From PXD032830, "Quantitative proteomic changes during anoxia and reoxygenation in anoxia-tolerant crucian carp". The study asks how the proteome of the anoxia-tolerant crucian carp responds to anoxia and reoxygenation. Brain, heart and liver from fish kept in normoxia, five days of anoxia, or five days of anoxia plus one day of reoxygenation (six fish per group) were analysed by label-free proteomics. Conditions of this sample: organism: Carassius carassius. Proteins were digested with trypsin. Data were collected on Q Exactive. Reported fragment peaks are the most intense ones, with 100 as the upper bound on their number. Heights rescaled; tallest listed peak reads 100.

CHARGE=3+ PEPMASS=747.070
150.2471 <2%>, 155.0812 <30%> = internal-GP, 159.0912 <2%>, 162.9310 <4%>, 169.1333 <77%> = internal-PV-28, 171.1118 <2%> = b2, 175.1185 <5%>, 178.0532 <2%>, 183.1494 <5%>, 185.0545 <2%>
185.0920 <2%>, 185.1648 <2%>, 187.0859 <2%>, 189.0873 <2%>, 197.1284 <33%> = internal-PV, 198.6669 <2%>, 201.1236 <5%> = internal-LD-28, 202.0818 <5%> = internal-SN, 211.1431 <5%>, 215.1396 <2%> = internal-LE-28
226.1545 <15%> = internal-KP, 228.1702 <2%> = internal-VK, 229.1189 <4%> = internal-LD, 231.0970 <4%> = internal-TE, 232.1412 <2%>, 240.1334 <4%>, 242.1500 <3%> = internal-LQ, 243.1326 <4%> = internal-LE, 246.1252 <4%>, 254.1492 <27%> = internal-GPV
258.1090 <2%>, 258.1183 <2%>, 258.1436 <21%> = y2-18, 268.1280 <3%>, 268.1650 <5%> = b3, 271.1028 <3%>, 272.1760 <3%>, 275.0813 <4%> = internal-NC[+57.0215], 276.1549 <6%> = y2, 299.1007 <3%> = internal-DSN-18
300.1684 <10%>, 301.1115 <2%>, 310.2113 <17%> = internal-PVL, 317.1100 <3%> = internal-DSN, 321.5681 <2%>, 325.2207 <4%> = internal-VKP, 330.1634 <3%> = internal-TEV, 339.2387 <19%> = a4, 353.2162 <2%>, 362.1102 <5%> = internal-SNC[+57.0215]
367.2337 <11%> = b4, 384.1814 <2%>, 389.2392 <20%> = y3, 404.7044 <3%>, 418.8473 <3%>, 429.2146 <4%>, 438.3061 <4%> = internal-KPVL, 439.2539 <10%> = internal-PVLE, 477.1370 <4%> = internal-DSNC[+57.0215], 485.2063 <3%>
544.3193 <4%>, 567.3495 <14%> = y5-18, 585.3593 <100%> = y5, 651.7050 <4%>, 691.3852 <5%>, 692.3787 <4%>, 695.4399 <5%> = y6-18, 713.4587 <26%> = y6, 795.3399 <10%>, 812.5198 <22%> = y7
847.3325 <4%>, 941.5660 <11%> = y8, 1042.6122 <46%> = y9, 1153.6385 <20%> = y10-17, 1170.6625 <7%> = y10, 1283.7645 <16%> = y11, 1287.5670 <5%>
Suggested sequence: IGPVLDSNC[+57.0215]LQTEVKPVLEK (prob. 99%)
Modifications: carbamidomethylation on C9 | Formula: C98H167N25O32S | Intensity explained: 83% | Bond coverage: 12 of 19 | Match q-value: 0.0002 | Precursor neutral mass: 2238.188 Da